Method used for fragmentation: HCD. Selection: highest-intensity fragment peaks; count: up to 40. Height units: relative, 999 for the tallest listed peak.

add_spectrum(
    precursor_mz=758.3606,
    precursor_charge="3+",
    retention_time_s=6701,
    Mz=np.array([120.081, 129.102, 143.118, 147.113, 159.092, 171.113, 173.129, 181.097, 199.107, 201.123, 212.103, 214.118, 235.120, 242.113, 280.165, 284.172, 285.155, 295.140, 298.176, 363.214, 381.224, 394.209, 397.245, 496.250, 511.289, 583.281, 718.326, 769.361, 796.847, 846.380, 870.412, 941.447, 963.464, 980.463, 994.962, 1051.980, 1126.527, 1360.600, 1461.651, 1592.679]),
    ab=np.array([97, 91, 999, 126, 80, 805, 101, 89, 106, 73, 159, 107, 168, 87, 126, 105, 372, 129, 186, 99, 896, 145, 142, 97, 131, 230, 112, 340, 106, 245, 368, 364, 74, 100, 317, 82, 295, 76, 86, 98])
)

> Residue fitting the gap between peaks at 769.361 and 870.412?
The gap comes to 101.051. The residue that fits is threonine (T), residue mass 101.048.

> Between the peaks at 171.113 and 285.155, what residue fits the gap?
A difference of 114.042 is observed; it matches asparagine (N), residue mass 114.043.

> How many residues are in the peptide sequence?
Residues: 21.

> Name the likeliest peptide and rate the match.
AVNPTVVMTSM[+15.9949]GQATWSDPHK
Match confidence: probable

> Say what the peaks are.
143.118 (a2), 381.224 (y3), 171.113 (b2), 285.155 (b3), 870.412 (y7), 941.447 (y8), 769.361 (y6), 994.962 (y18^2), 1126.527 (y10), 846.380 (y15^2), 583.281 (y5), 298.176 (internal PTV), 235.120 (internal PH), 212.103 (internal NP), 397.245 (internal PTVV), 280.165 (internal PTV-H2O), 147.113 (y1), 214.118 (internal VN), 796.847 (y14^2), 199.107 (internal PT), 284.172 (y2), 173.129 (internal TV-CO), 363.214 (y3-H2O), 1592.679 (y14), 496.250 (y4), 129.102 (y1-H2O), 181.097 (internal PT-H2O), 1461.651 (y13), 1051.980 (y19^2), 159.092 (Imm-W), 1360.600 (y12), 201.123 (internal TV)